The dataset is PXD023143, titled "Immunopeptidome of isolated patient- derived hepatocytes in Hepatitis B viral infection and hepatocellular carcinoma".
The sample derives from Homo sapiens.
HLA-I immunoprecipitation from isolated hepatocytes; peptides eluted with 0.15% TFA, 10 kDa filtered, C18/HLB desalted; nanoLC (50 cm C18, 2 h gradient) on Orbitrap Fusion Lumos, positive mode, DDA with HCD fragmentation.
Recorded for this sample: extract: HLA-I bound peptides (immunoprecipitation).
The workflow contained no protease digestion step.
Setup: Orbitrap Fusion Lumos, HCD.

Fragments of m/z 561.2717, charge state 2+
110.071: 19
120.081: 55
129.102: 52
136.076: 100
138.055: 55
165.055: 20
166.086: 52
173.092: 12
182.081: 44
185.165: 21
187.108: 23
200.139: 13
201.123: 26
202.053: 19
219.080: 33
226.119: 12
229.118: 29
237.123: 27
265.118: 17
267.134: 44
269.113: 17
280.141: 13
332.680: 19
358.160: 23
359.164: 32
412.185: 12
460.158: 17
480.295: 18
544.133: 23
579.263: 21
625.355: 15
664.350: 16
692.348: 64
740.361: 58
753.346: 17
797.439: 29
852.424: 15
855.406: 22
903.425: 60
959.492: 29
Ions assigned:
ion	m/z
y1	166.086
y2	267.134
b5	579.263
b6	692.348
b7	855.406
y3-H2O	412.185
a6	664.350
imm(H)	110.071
imm(F)	120.081
imm(Y)	136.076
Top hit: AQHQNIYTF
Confidence in the match: high
Mods: none
Molecular formula: C51H72N14O15
Theoretical neutral mass: 1120.5302 Da
Precursor mass error: -1.2 ppm
Intensity explained: 34%
Cleavages seen: 4 of 8
Protein match: Zinc finger protein 790 (ZNF790, Q6PG37)
Organism: Homo sapiens
Stretches of unproven order: A1-N5